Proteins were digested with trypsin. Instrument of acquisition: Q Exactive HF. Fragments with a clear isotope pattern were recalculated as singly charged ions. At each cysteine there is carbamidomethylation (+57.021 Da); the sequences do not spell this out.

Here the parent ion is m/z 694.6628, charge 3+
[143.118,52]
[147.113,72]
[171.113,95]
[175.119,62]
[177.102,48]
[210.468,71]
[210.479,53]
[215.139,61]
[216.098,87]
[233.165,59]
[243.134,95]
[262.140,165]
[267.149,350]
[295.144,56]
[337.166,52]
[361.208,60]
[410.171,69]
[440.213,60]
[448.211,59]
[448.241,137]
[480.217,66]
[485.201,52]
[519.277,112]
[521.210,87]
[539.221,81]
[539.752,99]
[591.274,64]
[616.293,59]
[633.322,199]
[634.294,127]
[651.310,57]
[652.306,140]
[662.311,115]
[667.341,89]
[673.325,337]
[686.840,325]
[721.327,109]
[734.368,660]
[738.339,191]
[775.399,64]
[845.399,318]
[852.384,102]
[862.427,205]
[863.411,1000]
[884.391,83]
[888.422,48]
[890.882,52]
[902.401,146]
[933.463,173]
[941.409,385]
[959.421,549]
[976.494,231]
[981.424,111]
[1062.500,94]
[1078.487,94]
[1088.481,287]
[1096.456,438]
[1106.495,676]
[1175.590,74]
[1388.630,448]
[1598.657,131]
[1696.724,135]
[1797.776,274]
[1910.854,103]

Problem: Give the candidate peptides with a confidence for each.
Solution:
1) EGSQHLSYGFIETNASVDK	almost certain

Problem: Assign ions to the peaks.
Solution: 863.411 is y8, 1106.495 is b10, 734.368 is y7, 959.421 is b9, 941.409 is b9-H2O, 845.399 is y8-H2O, 1088.481 is b10-H2O, 976.494 is y9, 633.322 is y6, 262.140 is y2, 902.401 is b8, 652.306 is b6, 448.241 is y4, 634.294 is b6-H2O, 519.277 is y5, 721.327 is b7-H2O, 852.384 is b16-H2O 2+, 243.134 is int IE, 216.098 is int SQ, 521.210 is b5-H2O, 884.391 is b8-H2O, 539.221 is b5, 147.113 is y1, 480.217 is b9 2+, 215.139 is int IE-CO, 361.208 is y3, 616.293 is y6-NH3

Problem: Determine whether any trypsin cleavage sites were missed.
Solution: Zero.

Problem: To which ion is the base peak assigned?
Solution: The ion y8 gives the peak at m/z 863.411; it corresponds to the last 8 residues (ETNASVDK), charge 1+.

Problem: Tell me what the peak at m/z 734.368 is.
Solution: Ion y7 is the peak at m/z 734.368: the last 7 residues (TNASVDK), charge 1+.

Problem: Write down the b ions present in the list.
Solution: b5, b6, b8, b9 and b10.